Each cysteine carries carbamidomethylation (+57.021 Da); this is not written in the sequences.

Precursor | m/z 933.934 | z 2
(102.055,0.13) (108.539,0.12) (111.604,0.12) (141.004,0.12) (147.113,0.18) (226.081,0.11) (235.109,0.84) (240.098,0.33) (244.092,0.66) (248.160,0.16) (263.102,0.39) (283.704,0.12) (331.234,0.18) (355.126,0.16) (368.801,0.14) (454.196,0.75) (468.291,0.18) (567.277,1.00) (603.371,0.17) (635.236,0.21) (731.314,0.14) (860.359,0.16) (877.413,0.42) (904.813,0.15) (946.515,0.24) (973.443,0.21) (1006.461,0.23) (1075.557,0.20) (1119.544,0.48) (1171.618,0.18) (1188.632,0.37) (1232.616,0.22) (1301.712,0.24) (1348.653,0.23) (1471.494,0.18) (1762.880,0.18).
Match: DFEQDILEDMYHAIK - almost certain
Calculated monoisotopic mass: 1865.8506 Da | Share of listed intensity explained: 35% | Cleavages seen: 8 of 14 | Protein match: Golgi-specific brefeldin A-resistance guanine nucleotide exchange factor 1 (GBF1, Q92538) | Position in protein: 867-881 | Residues whose order the peaks leave open: D1-F2, E3-D5, D9-Y11, A13-I14
Annotation:
(102.055,0.13) [imm E] (108.539,0.12) [unknown] (111.604,0.12) [unknown] (141.004,0.12) [unknown] (147.113,0.18) [y1] (226.081,0.11) [unknown] (235.109,0.84) [a2] (240.098,0.33) [unknown] (244.092,0.66) [unknown] (248.160,0.16) [unknown] (263.102,0.39) [b2] (283.704,0.12) [unknown] (331.234,0.18) [y3] (355.126,0.16) [unknown] (368.801,0.14) [unknown] (454.196,0.75) [unknown] (468.291,0.18) [y4] (567.277,1.00) [unknown] (603.371,0.17) [unknown] (635.236,0.21) [b5] (731.314,0.14) [unknown] (860.359,0.16) [unknown] (877.413,0.42) [y7] (904.813,0.15) [unknown] (946.515,0.24) [unknown] (973.443,0.21) [unknown] (1006.461,0.23) [y8] (1075.557,0.20) [unknown] (1119.544,0.48) [y9] (1171.618,0.18) [unknown] (1188.632,0.37) [unknown] (1232.616,0.22) [y10] (1301.712,0.24) [unknown] (1348.653,0.23) [unknown] (1471.494,0.18) [unknown] (1762.880,0.18) [unknown].

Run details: This sample is of Homo sapiens origin. Sample details: strain: VCaP; material: prostate cancer cell line. Protein cleavage by trypsin. Acquired on Q Exactive Plus with HCD.